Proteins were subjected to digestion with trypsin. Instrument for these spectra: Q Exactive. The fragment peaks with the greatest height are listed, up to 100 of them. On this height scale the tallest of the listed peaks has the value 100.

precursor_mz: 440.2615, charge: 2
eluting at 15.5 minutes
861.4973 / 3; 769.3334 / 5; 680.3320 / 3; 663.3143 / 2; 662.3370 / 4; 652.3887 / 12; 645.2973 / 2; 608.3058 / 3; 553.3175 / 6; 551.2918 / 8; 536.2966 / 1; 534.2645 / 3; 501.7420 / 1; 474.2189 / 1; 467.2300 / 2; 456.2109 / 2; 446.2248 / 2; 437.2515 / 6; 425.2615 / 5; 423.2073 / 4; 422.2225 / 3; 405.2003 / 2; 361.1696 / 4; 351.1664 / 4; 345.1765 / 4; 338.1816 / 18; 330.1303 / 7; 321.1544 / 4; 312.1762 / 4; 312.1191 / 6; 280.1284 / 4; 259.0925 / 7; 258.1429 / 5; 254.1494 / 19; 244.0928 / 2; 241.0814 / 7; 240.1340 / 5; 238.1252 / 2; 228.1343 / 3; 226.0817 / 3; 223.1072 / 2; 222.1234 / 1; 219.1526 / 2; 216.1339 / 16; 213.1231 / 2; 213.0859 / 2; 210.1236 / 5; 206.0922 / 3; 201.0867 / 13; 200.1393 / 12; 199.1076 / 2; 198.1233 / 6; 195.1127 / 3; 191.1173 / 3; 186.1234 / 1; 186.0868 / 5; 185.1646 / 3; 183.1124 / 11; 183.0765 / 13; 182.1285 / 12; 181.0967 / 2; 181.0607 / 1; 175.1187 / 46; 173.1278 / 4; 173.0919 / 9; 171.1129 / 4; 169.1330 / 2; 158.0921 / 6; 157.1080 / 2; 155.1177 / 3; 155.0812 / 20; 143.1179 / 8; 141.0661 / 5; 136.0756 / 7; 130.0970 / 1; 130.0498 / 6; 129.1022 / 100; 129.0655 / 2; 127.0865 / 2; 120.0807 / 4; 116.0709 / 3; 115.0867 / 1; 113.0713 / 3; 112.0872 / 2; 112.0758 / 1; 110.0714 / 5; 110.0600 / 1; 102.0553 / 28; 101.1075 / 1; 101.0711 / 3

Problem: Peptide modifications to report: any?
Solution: Nope.

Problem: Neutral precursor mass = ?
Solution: Taking the proton mass 1.00728 off the m/z and then multiplying by 2 gives 878.508 Da.

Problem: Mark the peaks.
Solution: a1 101.0711, immonium H 110.0714, immonium R-NH3 112.0872, y1-H2O 157.1080, y1-NH3 158.0921, y1 175.1187, a2 200.1393, b2-H2O 210.1236, b2 228.1343, y2 312.1762, y3 425.2615, b4-H2O 437.2515, y4-NH3 536.2966, y4 553.3175, y5 652.3887

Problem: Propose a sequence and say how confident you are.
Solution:
#1 QVVQLHR: 0.99

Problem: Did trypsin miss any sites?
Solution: Missed cleavages: none.